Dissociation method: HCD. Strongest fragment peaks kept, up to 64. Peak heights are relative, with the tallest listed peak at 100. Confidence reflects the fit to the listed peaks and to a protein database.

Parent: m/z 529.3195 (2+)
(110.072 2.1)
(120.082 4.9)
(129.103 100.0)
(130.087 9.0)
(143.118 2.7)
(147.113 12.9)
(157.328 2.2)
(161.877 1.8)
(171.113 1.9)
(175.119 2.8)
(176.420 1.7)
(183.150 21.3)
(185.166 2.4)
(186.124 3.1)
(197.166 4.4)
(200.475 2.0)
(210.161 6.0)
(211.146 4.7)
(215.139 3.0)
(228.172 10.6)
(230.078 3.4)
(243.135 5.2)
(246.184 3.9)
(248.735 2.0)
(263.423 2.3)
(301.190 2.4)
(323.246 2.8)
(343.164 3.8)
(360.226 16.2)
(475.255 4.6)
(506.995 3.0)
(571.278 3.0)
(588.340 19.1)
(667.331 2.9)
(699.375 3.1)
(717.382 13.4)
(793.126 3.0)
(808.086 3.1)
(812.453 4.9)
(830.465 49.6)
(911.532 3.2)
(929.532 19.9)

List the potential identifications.
- KVLELDNVK, probability 99%

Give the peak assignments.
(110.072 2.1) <?>
(120.082 4.9) <?>
(129.103 100.0) <y1-H2O+>
(130.087 9.0) <y1-NH3+>
(143.118 2.7) <?>
(147.113 12.9) <y1+>
(157.328 2.2) <?>
(161.877 1.8) <?>
(171.113 1.9) <?>
(175.119 2.8) <?>
(176.420 1.7) <?>
(183.150 21.3) <?>
(185.166 2.4) <?>
(186.124 3.1) <?>
(197.166 4.4) <?>
(200.475 2.0) <?>
(210.161 6.0) <b2-H2O+>
(211.146 4.7) <b2-NH3+>
(215.139 3.0) <LE-CO internal>
(228.172 10.6) <b2+>
(230.078 3.4) <DN internal>
(243.135 5.2) <LE internal>
(246.184 3.9) <y2+>
(248.735 2.0) <?>
(263.423 2.3) <?>
(301.190 2.4) <?>
(323.246 2.8) <b3-H2O+>
(343.164 3.8) <LDN internal>
(360.226 16.2) <y3+>
(475.255 4.6) <y4+>
(506.995 3.0) <?>
(571.278 3.0) <?>
(588.340 19.1) <y5+>
(667.331 2.9) <?>
(699.375 3.1) <y6-H2O+>
(717.382 13.4) <y6+>
(793.126 3.0) <?>
(808.086 3.1) <?>
(812.453 4.9) <b7+>
(830.465 49.6) <y7+>
(911.532 3.2) <b8+>
(929.532 19.9) <y8+>

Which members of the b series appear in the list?
b2, b7 and b8.